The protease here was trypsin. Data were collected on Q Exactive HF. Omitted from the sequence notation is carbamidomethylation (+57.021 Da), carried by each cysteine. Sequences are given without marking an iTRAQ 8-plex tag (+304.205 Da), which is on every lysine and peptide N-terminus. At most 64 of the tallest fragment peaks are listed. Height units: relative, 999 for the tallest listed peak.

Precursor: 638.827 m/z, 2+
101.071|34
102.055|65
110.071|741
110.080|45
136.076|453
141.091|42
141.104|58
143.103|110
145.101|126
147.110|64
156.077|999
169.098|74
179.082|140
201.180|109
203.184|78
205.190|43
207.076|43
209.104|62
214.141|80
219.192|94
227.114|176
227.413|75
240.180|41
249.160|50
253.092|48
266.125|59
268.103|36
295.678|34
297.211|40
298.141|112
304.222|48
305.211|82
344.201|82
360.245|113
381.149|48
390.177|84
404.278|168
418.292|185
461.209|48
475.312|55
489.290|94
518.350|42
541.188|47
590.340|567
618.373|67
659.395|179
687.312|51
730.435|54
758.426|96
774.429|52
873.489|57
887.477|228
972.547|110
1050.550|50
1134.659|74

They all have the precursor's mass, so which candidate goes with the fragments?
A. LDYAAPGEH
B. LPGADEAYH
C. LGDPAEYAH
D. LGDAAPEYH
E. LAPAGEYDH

C - LGDPAEYAH.

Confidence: 0.99
What each peak is: 156.077: y1, 110.071: immonium H, 590.340: b3, 136.076: immonium Y, 887.477: b6, 418.292: b1, 227.114: y2, 298.141: internal-PAE, 758.426: b5, 390.177: y3, 305.211: intact tag, 169.098: internal-PA, 102.055: immonium E, 209.104: y2-H2O, 141.104: internal-PA-CO, 475.312: b2, 730.435: a5, 687.312: y6, 1050.550: b7